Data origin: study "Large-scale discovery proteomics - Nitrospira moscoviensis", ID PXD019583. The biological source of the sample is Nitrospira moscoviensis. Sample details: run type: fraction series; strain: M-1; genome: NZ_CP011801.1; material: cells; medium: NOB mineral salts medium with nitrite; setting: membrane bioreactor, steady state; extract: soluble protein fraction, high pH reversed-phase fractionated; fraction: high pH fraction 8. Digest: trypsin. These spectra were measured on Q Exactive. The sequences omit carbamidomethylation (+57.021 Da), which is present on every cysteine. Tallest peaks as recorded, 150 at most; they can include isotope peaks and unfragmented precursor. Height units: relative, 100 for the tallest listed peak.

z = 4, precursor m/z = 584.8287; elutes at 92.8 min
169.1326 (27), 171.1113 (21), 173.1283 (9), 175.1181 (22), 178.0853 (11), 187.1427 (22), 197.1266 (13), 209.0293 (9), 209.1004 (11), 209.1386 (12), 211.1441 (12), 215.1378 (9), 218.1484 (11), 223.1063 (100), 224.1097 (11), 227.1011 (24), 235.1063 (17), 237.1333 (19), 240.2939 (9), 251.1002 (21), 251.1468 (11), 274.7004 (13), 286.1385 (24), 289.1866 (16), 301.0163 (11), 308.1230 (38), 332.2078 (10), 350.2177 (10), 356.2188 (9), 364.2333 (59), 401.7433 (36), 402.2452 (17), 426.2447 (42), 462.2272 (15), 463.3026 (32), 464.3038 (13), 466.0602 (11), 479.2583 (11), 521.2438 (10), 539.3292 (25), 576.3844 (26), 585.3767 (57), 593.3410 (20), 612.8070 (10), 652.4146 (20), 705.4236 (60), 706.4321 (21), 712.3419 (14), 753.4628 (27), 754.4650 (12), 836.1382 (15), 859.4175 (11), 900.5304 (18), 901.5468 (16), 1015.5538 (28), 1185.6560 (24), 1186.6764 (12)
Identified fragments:
y2 +AK: 218.1484
y3 +A: 289.1866
y4 +H: 426.2447
y5 +L: 539.3292
y6 +L: 652.4146
y7 +T: 753.4628
y8 +F: 900.5304
y9 +D: 1015.5538
y11 +GL: 1185.6560
y11(2+): 593.3410
y13(3+) +SY: 479.2583
b3 +LLH: 364.2333
b4 +V: 463.3026
b5 +L: 576.3844
b6 +E: 705.4236
b7(2+) +P: 401.7433
b8 +V: 901.5468
internal-PV-CO: 169.1326
internal-GL: 171.1113
internal-TL-CO: 187.1427
internal-PV: 197.1266
internal-HV-CO: 209.1386
internal-TL: 215.1378
internal-SY-CO: 223.1063
internal-EP: 227.1011
internal-HV: 237.1333
internal-SY: 251.1002
internal-GLD: 286.1385
internal-SYG: 308.1230
internal-LHV: 350.2177
internal-SY-CO+i: 224.1097
b7(2+)+i: 402.2452
b4+i: 464.3038
b6+i: 706.4321
y7+i: 754.4650
Proposed sequence: LLHVLEPVSYGLDFTLLHAAK, 0.99
Modifications: none
Calculated mass: 2335.2940 Da
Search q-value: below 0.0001
From protein: Putative Universal stress protein (NITMOv2_3828, A0A0K2GHW2)
Location: 190-210
Neutral mass: 2335.286 Da
Residues whose order the peaks leave open: L1-H3, S9-Y10, G11-L12, A20-K21